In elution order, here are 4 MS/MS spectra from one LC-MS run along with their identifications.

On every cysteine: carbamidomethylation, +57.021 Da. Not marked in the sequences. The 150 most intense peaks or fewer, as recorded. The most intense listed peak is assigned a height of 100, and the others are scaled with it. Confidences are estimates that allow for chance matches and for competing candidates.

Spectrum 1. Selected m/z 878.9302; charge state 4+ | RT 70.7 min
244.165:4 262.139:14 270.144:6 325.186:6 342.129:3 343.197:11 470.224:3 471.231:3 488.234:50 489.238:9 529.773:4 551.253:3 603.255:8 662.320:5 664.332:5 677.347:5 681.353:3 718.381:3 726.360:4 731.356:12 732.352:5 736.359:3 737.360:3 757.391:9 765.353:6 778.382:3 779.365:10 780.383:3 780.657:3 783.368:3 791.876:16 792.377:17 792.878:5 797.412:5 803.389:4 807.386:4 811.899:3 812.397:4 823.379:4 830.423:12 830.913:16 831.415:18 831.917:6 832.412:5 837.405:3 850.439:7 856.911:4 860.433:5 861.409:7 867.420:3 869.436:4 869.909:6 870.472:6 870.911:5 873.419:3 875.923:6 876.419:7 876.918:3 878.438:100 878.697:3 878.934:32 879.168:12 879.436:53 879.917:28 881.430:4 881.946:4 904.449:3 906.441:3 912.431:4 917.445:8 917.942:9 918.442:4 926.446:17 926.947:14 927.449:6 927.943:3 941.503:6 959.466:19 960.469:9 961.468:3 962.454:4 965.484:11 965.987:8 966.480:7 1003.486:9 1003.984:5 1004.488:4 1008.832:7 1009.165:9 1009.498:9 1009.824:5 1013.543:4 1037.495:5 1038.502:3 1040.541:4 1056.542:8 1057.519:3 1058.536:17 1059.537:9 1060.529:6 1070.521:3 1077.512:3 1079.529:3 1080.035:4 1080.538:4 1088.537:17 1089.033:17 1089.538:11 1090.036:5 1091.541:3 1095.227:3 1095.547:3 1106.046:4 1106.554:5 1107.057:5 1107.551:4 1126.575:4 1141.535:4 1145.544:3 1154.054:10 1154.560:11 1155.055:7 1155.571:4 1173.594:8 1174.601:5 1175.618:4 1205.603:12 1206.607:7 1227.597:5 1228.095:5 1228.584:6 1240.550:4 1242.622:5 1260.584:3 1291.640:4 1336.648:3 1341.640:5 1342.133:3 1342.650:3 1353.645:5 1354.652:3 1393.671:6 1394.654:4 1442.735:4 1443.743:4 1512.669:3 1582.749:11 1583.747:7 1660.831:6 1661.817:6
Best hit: TQLYDKQREEYQPATPGLGMFVEVKDPEDK via the M+1 peak (90%)
PTMs: none; Molecular formula: C155H239N39O52S; Bonds covered: 16 of 29; Protein: Transmembrane emp24 domain-containing protein 9 (TMED9, Q9BVK6); Order not fixed by the main ion series: T1-L3, Y4-E10, Y11-Q12, P13-A14, P16-G17, P27-E28, D29-K30
Fragment matches: 262.139: y2, 270.144: int. PAT, 325.186: b3-H2O, 342.129: int. DPE, 343.197: b3, 470.224: y4-H2O, 488.234: y4, 489.238: y4 M+1, 529.773: y9^2, 603.255: y5, 731.356: y6, 783.368: b12-NH3^2, 791.876: b12^2, 792.377: b12^2 M+1, 792.878: b12^2 M+2, 830.423: y7, 830.913: y15^2, 831.415: y15^2 M+1, 831.917: y15^2 M+2, 832.412: y15^2 M+3, 867.420: b14-NH3^2, 875.923: b14^2, 876.419: b14^2 M+1, 876.918: b14^2 M+2, 881.430: y16^2, 917.445: b15-H2O^2, 917.942: b15-H2O^2 M+1, 918.442: b15-H2O^2 M+2, 926.446: b15^2, 926.947: b15^2 M+1, 927.449: b15^2 M+2, 927.943: b15^2 M+3, 959.466: y8, 960.469: y8 M+1, 961.468: y8 M+2, 965.484: y18^2, 965.987: y18^2 M+1, 966.480: y18^2 M+2, 1003.486: b17^2, 1003.984: b17^2 M+1, 1004.488: b17^2 M+2, 1008.832: b26^3, 1009.165: b26^3 M+1, 1009.498: b26^3 M+2, 1009.824: b26^3 M+3, 1058.536: y9, 1059.537: y9 M+1, 1079.529: b19-H2O^2, 1080.035: b19-H2O^2 M+1, 1080.538: b19-H2O^2 M+2, 1088.537: b19^2, 1089.033: b19^2 M+1, 1089.538: b19^2 M+2, 1090.036: b19^2 M+3, 1145.544: b9-NH3, 1154.054: b20^2, 1154.560: b20^2 M+1, 1155.055: b20^2 M+2, 1205.603: y10, 1206.607: y10 M+1, 1227.597: b21^2, 1228.095: b21^2 M+1, 1291.640: b10, 1336.648: y11, 1341.640: b23^2, 1342.133: b23^2 M+1, 1393.671: y12, 1582.749: b12, 1583.747: b12 M+1, 1660.831: y15

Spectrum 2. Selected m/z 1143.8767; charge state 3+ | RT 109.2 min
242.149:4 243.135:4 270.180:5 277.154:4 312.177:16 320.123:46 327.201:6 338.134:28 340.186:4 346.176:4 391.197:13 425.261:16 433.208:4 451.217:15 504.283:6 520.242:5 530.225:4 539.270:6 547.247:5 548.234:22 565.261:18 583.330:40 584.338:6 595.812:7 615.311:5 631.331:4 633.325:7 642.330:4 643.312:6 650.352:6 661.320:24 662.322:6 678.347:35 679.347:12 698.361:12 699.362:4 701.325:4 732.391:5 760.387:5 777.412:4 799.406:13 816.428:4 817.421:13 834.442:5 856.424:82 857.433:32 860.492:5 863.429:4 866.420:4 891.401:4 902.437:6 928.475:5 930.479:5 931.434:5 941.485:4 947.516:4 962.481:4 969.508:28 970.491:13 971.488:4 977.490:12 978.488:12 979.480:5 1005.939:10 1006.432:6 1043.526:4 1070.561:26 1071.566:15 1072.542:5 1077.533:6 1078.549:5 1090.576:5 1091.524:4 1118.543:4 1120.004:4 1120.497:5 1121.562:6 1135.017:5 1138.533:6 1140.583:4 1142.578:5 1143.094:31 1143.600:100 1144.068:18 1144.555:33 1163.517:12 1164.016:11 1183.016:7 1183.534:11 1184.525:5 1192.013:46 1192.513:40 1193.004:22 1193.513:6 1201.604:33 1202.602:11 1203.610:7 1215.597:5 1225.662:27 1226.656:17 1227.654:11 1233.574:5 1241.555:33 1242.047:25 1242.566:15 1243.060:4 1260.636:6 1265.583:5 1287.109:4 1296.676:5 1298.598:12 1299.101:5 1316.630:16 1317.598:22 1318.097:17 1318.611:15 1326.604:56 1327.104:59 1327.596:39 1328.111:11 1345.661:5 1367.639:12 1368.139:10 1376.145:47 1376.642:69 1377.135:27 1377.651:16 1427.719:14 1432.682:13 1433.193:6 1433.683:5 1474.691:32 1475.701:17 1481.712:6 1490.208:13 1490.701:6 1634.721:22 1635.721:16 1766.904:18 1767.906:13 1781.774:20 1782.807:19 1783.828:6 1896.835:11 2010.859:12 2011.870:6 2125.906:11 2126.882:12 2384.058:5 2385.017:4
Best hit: SSYLNIVGLVGSIDNDFCGTDMTIGTDSALHR via the M+1 peak (90%)
PTMs: only the fixed ones; Molecular formula: C145H230N40O52S2; Bonds covered: 26 of 31; Protein: ATP-dependent 6-phosphofructokinase, muscle type (PFKM, P08237); Order not fixed by the main ion series: S1-Y3, G19-T20, S28-A29, H31-R32
Fragment matches: 270.180: int. IVG, 277.154: int. YL, 312.177: y2, 320.123: b3-H2O, 327.201: int. NIV, 338.134: b3, 391.197: y7-H2O^2, 425.261: y3, 433.208: b4-H2O, 451.217: b4, 504.283: int. YLNI, 547.247: b5-H2O, 548.234: b5-NH3, 565.261: b5, 583.330: y5, 584.338: y5 M+1, 650.352: a6, 661.320: b6-NH3, 662.322: b6-NH3 M+1, 678.347: b6, 679.347: b6 M+1, 698.361: y6, 699.362: y6 M+1, 760.387: b7-NH3, 777.412: b7, 799.406: y7, 816.428: b8-H2O, 817.421: b8-NH3, 834.442: b8, 856.424: y8, 857.433: y8 M+1, 891.401: y16^2, 930.479: b9-NH3, 947.516: b9, 969.508: y9, 1005.939: y18^2, 1006.432: y18^2 M+1, 1070.561: y10, 1071.566: y10 M+1, 1120.004: y20^2, 1120.497: y20^2 M+1, 1163.517: y21^2, 1164.016: y21^2 M+1, 1183.016: y22-H2O^2, 1192.013: y22^2, 1192.513: y22^2 M+1, 1201.604: y11, 1202.602: y11 M+1, 1203.610: y11 M+2, 1241.555: y23^2, 1242.047: y23^2 M+1, 1298.598: y12-H2O, 1316.630: y12, 1317.598: y25-H2O^2, 1318.097: y25-H2O^2 M+1, 1318.611: y25-H2O^2 M+2, 1326.604: y25^2, 1327.104: y25^2 M+1, 1327.596: y25^2 M+2, 1367.639: y26-NH3^2, 1368.139: y26-NH3^2 M+1, 1376.145: y26^2, 1376.642: y26^2 M+1, 1377.135: y26^2 M+2, 1432.682: y27^2, 1433.193: y27^2 M+1, 1433.683: y27^2 M+2, 1474.691: y14, 1475.701: y14 M+1, 1634.721: y15, 1635.721: y15 M+1, 1781.774: y16, 1896.835: y17, 2010.859: y18, 2011.870: y18 M+1, 2125.906: y19

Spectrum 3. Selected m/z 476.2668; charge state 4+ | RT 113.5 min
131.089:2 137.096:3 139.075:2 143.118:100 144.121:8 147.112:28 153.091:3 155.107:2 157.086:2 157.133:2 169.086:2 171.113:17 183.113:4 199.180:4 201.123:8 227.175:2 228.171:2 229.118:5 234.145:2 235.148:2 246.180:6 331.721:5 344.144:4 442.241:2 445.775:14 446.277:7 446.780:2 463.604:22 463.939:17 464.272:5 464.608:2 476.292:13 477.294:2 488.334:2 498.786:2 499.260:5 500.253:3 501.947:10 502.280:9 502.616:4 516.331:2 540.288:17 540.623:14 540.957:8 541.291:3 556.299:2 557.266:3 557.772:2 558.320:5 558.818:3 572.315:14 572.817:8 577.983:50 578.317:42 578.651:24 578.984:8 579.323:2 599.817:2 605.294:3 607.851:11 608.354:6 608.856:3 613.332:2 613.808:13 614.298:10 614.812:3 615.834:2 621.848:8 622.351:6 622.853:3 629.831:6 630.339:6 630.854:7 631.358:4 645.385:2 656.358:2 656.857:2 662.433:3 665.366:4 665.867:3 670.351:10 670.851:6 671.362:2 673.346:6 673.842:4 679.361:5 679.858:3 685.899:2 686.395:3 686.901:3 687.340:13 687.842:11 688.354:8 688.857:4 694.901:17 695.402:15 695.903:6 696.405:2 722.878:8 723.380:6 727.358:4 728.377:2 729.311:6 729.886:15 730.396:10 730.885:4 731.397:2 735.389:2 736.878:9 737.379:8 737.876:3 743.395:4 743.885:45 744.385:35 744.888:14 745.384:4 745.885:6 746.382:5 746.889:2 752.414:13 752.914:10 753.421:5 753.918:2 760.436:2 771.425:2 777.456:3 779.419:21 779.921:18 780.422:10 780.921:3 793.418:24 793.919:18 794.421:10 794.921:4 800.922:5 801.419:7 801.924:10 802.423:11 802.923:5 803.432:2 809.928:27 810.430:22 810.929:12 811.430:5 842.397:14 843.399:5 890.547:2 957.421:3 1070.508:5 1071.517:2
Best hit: GLLDDLRNDLDRLFVK (99%)
PTMs: none; Molecular formula: C84H140N24O26; Bonds covered: 9 of 15; Protein: Cytoskeleton-associated protein 4 (CKAP4, Q07065); Order not fixed by the main ion series: G1-L2, L6-D9, R12-F14
Fragment matches: 143.118: a2, 144.121: a2 M+1, 147.112: y1, 171.113: b2, 199.180: int. LL-CO, 201.123: int. LD-CO, 227.175: int. LL, 228.171: y2-H2O, 229.118: int. LD, 246.180: y2, 331.721: y5^2, 344.144: int. LDD, 445.775: y7^2, 446.277: y7^2 M+1, 446.780: y7^2 M+2, 463.604: y11^3, 463.939: y11^3 M+1, 464.272: y11^3 M+2, 464.608: y11^3 M+3, 499.260: int. DLRN, 501.947: y12^3, 502.280: y12^3 M+1, 502.616: y12^3 M+2, 516.331: int. RLFV, 540.288: y13^3, 540.623: y13^3 M+1, 540.957: y13^3 M+2, 541.291: y13^3 M+3, 577.983: y14^3, 578.317: y14^3 M+1, 578.651: y14^3 M+2, 578.984: y14^3 M+3, 662.433: y5, 685.899: y11-H2O^2, 686.395: y11-NH3^2, 686.901: y11-NH3^2 M+1, 694.901: y11^2, 695.402: y11^2 M+1, 695.903: y11^2 M+2, 696.405: y11^2 M+3, 752.414: y12^2, 752.914: y12^2 M+1, 753.421: y12^2 M+2, 753.918: y12^2 M+3, 760.436: y6-NH3, 777.456: y6, 800.922: y13-H2O^2, 801.419: y13-NH3^2, 801.924: y13-NH3^2 M+1, 802.423: y13-NH3^2 M+2, 802.923: y13-NH3^2 M+3, 809.928: y13^2, 810.430: y13^2 M+1, 810.929: y13^2 M+2, 811.430: y13^2 M+3, 890.547: y7

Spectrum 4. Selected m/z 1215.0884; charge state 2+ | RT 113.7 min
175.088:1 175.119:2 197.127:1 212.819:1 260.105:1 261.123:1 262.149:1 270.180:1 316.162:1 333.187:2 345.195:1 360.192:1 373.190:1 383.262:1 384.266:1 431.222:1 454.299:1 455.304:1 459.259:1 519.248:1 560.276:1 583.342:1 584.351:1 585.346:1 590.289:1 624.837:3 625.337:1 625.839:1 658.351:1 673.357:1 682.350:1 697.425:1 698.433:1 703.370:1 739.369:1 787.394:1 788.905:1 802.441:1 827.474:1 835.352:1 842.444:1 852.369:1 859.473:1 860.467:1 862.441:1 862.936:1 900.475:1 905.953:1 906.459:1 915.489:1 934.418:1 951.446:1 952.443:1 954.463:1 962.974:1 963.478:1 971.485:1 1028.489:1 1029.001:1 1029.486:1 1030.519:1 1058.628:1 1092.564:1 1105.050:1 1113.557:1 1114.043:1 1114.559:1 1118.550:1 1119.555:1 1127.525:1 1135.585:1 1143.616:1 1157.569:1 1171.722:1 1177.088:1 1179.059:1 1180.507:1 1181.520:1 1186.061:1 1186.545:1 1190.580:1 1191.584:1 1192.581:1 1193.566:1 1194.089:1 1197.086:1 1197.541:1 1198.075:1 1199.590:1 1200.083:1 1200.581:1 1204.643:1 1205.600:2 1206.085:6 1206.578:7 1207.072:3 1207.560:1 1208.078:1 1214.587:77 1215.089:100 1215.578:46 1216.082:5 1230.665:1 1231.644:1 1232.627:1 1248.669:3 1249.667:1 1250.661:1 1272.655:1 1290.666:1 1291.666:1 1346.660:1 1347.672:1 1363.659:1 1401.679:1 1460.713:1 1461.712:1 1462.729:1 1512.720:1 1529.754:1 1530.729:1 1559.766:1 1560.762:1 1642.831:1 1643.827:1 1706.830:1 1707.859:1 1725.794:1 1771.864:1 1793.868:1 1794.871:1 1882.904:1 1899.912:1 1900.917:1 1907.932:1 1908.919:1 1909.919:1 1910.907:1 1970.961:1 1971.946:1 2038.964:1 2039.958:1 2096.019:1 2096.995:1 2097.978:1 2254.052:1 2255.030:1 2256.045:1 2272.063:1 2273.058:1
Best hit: AMGIMNSFVNDIFERIAGEASR via the M+1 peak (90%)
PTMs: none; Molecular formula: C104H166N30O33S2; Bonds covered: 19 of 21; Order not fixed by the main ion series: F13-E14, G18-E19
Fragment matches: 175.088: a2, 175.119: y1, 260.105: b3, 262.149: y2, 316.162: y3-NH3, 333.187: y3, 345.195: a4, 373.190: b4, 519.248: y5, 590.289: y6, 624.837: y11^2, 625.337: y11^2 M+1, 625.839: y11^2 M+2, 682.350: y12^2, 703.370: y7, 739.369: y13^2, 788.905: y14^2, 835.352: b8-NH3, 842.444: y8-NH3, 852.369: b8, 859.473: y8, 862.441: y15^2, 862.936: y15^2 M+1, 905.953: y16^2, 906.459: y16^2 M+1, 934.418: b9-NH3, 951.446: b9, 952.443: b9 M+1, 954.463: y17-NH3^2, 962.974: y17^2, 963.478: y17^2 M+1, 971.485: y9-NH3, 1028.489: y18^2, 1105.050: y20-NH3^2, 1113.557: y20^2, 1118.550: y10-NH3, 1119.555: y10-NH3 M+1, 1127.525: b21^2, 1135.585: y10, 1179.059: y21^2, 1180.507: b11, 1181.520: b11 M+1, 1206.085: precursor-NH3^2, 1206.578: precursor-NH3^2 M+1, 1207.072: precursor-NH3^2 M+2, 1214.587: precursor^2, 1215.089: precursor^2 M+1, 1230.665: y11-H2O, 1231.644: y11-NH3, 1248.669: y11, 1249.667: y11 M+1, 1250.661: y11 M+2, 1346.660: y12-NH3, 1347.672: y12-NH3 M+1, 1460.713: y13-NH3, 1461.712: y13-NH3 M+1, 1559.766: y14-NH3, 1560.762: y14-NH3 M+1, 1706.830: y15-NH3, 1725.794: b15, 1793.868: y16-NH3, 1794.871: y16-NH3 M+1, 1907.932: y17-NH3, 2038.964: y18-NH3, 2039.958: y18-NH3 M+1, 2254.052: b21

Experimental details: The sample derives from Homo sapiens. Sample details: material: lung tissue; clinical group: lung adenocarcinoma tumor; method: nanoLC-MS/MS, Q Exactive Plus, data-dependent, label-free. Protease for the digest: trypsin. The experiment used HCD for fragmentation.